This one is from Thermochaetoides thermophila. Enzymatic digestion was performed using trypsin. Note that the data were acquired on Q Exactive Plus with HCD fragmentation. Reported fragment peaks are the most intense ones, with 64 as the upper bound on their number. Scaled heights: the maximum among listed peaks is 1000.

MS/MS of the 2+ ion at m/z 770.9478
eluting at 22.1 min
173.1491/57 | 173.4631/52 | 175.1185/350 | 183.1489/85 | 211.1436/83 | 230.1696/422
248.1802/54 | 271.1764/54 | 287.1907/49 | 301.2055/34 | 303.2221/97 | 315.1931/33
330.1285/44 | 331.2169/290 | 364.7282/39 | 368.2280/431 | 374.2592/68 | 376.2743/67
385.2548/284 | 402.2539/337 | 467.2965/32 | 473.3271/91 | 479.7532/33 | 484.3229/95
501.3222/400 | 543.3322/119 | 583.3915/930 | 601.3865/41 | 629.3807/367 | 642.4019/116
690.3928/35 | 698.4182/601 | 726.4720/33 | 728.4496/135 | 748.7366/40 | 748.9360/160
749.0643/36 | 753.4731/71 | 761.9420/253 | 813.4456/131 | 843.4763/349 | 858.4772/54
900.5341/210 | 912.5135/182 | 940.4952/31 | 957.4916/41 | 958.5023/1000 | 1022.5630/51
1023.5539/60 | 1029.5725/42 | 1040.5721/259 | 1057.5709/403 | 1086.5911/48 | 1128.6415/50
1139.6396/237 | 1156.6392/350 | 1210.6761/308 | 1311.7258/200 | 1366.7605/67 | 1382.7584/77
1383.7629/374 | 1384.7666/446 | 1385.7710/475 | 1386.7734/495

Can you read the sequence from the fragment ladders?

The neutral mass is 1539.881 Da for the 2+ precursor at m/z 770.9478.

y series, reading in from the C-terminus, initial value water plus a proton (19.018):
y1 175.1185: +156.1007 = R
y3 385.2548: +210.1363 = possibly L/I + P
y4 484.3229: +99.0681 = V
y5 583.3915: +99.0686 = V
y6 698.4182: +115.0267 = D
y7 813.4456: +115.0274 = D
y8 912.5135: +99.0679 = V
y9 1040.5721: +128.0586 = Q
y10 1139.6396: +99.0675 = V
y11 1210.6761: +71.0365 = A
Gap between the last y ion and the whole peptide (MH+): 330.21 = T with the terminal +229.16

Stepping through the b ions from the N-terminus, beginning from a proton (1.007):
b1 331.2169: +330.2096 = T with the terminal +229.16
b2 402.2539: +71.0370 = A
b3 501.3222: +99.0683 = V
b4 629.3807: +128.0585 = Q
b5 728.4496: +99.0689 = V
b6 843.4763: +115.0267 = D
b7 958.5023: +115.0260 = D
b8 1057.5709: +99.0686 = V
b9 1156.6392: +99.0683 = V
Last b -> MH+ - H2O (whole peptide): 366.24 = a stretch that the mass alone does not identify

These singly charged ions give only part of the sequence: [TMT6plex]-TAVQVDDVV<210.1363>R.

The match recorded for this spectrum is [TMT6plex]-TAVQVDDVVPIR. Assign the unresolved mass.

210.1363 Da is PI, whose residues add up to 210.137.
The whole peptide comes to 1539.882 Da, against 1539.881 measured.

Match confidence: 0.99
Explained peaks: 175.1185: y1 | 183.1489: PI-CO internal | 211.1436: PI internal | 230.1696: intact tag | 271.1764: y2-NH3 | 303.2221: a1 | 330.1285: VDD internal | 331.2169: b1 | 368.2280: y3-NH3 | 374.2592: a2 | 385.2548: y3 | 402.2539: b2 | 467.2965: y4-NH3 | 473.3271: a3 | 484.3229: y4 | 501.3222: b3 | 583.3915: y5 | 601.3865: a4 | 629.3807: b4 | 698.4182: y6 | 728.4496: b5 | 761.9420: precursor-H2O^2 | 813.4456: y7 | 843.4763: b6 | 912.5135: y8 | 940.4952: b7-H2O | 958.5023: b7 | 1022.5630: y9-H2O | 1023.5539: y9-NH3 | 1029.5725: a8 | 1040.5721: y9 | 1057.5709: b8 | 1139.6396: y10 | 1156.6392: b9 | 1210.6761: y11
Probable second peptide in the scan: [TMT6plex]-ALEVPIGQEK[TMT6plex] (2+), giving 376.2743: y1 | 543.3322: b3 | 642.4019: b4 | 690.3928: y4 | 900.5341: y6 | 1128.6415: y8